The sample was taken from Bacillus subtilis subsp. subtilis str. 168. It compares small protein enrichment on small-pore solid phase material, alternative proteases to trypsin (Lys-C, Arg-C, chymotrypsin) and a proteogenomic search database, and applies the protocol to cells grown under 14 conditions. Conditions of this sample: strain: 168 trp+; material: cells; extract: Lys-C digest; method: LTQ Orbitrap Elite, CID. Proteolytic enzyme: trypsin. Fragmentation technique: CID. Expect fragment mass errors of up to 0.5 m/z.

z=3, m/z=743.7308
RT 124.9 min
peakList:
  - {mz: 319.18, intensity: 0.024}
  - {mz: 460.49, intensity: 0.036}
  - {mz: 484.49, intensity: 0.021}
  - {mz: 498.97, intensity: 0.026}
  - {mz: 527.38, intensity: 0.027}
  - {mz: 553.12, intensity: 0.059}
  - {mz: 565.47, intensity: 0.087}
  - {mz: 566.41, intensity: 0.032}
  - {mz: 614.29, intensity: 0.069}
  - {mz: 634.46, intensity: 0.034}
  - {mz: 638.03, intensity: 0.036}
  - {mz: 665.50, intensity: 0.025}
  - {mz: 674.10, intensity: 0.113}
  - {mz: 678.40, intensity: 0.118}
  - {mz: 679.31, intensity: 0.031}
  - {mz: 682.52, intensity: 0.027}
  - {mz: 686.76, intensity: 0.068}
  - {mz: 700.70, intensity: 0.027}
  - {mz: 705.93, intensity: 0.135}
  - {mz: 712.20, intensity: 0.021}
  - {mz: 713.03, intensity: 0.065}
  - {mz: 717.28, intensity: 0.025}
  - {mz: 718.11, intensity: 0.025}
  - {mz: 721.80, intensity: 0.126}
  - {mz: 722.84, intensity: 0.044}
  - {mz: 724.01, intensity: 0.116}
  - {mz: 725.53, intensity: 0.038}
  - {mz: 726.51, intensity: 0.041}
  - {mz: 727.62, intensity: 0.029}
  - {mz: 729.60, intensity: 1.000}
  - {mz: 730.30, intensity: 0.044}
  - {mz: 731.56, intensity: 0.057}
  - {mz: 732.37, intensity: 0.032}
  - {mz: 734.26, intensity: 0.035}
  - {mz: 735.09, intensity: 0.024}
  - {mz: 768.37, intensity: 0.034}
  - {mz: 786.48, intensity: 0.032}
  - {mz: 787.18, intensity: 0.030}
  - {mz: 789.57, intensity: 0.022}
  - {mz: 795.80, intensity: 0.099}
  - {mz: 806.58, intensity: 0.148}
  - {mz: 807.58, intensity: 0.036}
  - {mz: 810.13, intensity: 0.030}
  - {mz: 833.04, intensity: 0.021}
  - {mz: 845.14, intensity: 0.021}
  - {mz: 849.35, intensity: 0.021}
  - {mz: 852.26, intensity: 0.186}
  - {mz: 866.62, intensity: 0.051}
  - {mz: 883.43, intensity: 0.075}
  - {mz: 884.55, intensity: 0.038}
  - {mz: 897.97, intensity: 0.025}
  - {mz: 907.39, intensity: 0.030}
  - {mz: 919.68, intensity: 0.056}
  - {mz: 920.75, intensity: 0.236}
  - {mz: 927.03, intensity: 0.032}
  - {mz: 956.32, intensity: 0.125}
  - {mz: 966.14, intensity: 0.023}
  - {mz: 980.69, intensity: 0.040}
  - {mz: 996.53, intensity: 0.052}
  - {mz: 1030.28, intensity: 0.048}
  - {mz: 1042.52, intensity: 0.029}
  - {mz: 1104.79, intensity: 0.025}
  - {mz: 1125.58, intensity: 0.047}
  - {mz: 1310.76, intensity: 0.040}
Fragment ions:
920.75	y15(2+)
852.26	y14(2+)
806.58	y6
705.93	y18(3+)
956.32	y16(2+)
678.40	y5
674.10	y11(2+)
795.80	y13(2+)
565.47	y4
883.43	b8
553.12	y9(2+)
731.56	y12(2+)
919.68	y7
996.53	b9
1125.58	b10
1310.76	b12
884.55	b8 isotope
807.58	y6 isotope
768.37	b7
566.41	y4 isotope
679.31	y5 isotope
527.38	b5
498.97	b9(2+)
1104.79	y9
319.18	b3
833.04	b15(2+)
Suggested sequence: (+43.01)-AGFAHLQDLEGQIQIYVRK
Posterior probability: 80%
Other possibilities: none